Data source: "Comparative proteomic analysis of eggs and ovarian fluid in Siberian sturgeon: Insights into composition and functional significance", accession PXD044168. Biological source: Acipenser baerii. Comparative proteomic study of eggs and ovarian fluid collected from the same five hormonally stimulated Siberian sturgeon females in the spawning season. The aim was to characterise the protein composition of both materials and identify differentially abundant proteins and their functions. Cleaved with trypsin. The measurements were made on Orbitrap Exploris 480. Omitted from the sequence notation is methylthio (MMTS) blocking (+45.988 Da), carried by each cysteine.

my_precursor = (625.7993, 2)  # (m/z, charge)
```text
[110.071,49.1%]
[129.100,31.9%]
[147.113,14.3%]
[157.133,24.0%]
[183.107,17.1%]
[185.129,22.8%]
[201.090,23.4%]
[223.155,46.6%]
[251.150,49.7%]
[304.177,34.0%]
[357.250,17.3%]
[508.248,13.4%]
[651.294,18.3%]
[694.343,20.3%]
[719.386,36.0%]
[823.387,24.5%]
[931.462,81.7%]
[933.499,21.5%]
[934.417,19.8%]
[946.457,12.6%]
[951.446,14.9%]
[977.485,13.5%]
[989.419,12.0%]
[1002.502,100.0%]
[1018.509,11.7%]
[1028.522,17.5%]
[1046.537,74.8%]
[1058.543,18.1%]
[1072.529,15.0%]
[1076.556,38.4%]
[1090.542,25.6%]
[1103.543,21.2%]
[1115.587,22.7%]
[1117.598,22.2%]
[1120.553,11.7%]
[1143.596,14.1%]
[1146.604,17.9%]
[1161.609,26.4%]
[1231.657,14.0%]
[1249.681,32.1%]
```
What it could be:
- EAVQESVEMTK, probable
Modifications: none
Theoretical neutral mass: 1249.5860 Da
Mass error: -1.6 ppm
Intensity explained: 12%
Protein: Perilipin (PLIN2, A0AAD8GKS6)
Protein positions: 143-153
Order not shown by the fragments: E1-V3, S6-V7, E8-T10
Ions assigned: 147.113 [y1], 508.248 [y4], 694.343 [y6], 823.387 [y7], 934.417 [y8-NH3], 951.446 [y8], 1103.543 [y10-H2O]